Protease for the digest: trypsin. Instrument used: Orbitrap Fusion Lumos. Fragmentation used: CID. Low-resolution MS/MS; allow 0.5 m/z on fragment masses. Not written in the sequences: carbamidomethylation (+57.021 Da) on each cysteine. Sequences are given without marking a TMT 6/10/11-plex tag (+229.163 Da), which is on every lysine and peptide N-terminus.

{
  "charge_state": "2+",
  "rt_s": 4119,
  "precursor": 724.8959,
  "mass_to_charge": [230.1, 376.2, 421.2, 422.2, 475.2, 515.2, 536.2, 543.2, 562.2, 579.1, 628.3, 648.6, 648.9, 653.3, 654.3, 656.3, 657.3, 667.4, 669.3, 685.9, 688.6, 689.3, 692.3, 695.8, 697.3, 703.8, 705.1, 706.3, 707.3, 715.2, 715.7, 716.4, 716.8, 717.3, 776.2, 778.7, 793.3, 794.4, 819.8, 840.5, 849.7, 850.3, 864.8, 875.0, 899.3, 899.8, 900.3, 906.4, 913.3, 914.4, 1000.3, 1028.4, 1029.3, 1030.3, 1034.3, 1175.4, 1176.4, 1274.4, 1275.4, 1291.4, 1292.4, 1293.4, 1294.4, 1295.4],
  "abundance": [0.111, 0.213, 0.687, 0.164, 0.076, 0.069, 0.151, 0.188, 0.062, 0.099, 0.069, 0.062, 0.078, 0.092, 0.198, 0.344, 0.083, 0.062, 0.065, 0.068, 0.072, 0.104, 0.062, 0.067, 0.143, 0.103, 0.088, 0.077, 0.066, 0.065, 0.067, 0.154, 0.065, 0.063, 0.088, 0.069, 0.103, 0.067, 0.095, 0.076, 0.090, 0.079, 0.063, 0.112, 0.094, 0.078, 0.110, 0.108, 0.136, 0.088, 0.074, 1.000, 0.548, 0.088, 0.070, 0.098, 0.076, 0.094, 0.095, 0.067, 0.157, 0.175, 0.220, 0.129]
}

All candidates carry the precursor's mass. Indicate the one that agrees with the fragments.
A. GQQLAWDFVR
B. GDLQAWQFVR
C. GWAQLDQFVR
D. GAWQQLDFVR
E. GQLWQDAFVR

Answer: A
Matches (b and y ions) = 11 for A, 6 for B, 5 for C, 7 for D and 5 for E.

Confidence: high
Interpreted peaks: y_3 (421.2) | y_3 iso1 (422.2) | a_3 (515.2) | y_4 (536.2) | b_3 (543.2) | a_4 (628.3) | b_4 (656.3) | b_4 iso1 (657.3) | y_5-17 (705.1) | prec-18(2+) (715.7) | y_6-17 (776.2) | y_6 (793.3) | y_6 iso1 (794.4) | y_7 (906.4) | b_6 (913.3) | b_6 iso1 (914.4) | b_7 (1028.4) | b_7 iso1 (1029.3) | y_8 (1034.3) | b_8 (1175.4) | b_8 iso1 (1176.4) | b_9 (1274.4) | b_9 iso1 (1275.4)